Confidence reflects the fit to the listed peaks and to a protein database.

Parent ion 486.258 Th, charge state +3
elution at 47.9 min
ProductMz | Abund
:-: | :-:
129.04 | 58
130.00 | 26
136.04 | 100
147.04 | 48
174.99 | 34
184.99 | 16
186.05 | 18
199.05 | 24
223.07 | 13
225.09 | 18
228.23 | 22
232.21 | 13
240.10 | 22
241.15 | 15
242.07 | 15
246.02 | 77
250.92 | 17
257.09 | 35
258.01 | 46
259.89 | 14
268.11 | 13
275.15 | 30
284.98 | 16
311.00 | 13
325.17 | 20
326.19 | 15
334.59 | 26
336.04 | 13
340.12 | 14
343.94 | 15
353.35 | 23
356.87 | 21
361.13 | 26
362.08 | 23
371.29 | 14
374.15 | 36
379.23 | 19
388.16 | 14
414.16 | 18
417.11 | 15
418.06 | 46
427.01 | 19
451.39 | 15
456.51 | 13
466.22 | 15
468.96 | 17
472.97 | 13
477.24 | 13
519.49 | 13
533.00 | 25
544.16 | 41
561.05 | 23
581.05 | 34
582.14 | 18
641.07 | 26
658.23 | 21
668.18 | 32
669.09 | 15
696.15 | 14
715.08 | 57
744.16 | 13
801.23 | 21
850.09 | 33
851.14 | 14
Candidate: KLHSSDMNGLVQK [99%]
Modifications: none
Monoisotopic mass: 1455.7504 Da
Cleavages seen: 9 of 12
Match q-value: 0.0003
From protein: Laminin subunit alpha-4 (LAMA4, Q16363)
Protein positions: 607-619
Species: Homo sapiens
Order not fixed by the main ion series: K1-L2, S5-D6, G9-L10
Fragment annotation:
147.04 y1
275.15 y2
374.15 y3
544.16 y5
658.23 y6
242.07 b2
379.23 b3
466.22 b4
668.18 b6
334.59 b6++
129.04 y1-H2O
257.09 y2-H2O
361.13 b3-H2O
669.09 b6 isotope

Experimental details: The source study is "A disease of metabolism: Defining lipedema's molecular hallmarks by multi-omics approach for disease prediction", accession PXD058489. The specimen is from Homo sapiens. Sample conditions: run type: fraction series; material: subcutaneous adipose tissue; fraction: gel slice 1. The peptides result from digestion with trypsin. Which instrument? Orbitrap Fusion Lumos. The fragment scans are low resolution (about ±0.5 m/z).